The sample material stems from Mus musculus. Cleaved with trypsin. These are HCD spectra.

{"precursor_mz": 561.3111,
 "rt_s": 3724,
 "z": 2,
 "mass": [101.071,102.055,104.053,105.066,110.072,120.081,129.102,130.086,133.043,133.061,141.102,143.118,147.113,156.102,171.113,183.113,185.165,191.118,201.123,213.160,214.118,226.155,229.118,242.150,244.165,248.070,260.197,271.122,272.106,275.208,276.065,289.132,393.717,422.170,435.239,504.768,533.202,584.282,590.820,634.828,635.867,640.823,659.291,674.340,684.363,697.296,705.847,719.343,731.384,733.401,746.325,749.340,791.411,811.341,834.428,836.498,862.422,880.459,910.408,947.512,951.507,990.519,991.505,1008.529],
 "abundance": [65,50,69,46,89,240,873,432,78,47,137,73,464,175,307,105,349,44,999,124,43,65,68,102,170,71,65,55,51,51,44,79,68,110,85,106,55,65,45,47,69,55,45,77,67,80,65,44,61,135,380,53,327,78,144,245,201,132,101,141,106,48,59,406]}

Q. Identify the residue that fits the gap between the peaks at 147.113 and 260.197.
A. The observed gap, 113.084, agrees with the residue mass of leucine or isoleucine (L/I), 113.084.

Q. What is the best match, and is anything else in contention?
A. IGAFGREMLK
Confidence in the match: 99%

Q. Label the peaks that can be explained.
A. 102.06 [immonium E]; 104.05 [immonium M]; 120.08 [immonium F]; 129.10 [y1-H2O]; 130.09 [y1-NH3]; 143.12 [a2]; 147.11 [y1]; 171.11 [b2]; 242.15 [b3]; 260.20 [y2]; 504.77 [y9^2]; 731.38 [b7]; 733.40 [y6]; 834.43 [a8]; 862.42 [b8]; 951.51 [y8]; 990.52 [y9-H2O]; 991.51 [y9-NH3]; 1008.53 [y9]
Likely interfering peptide: LVVNFQC(cam)DK/2 at m/z 561.78, with 213.16 [b2]; 422.17 [y3]; 697.30 [y5]; 811.34 [y6]; 910.41 [y7]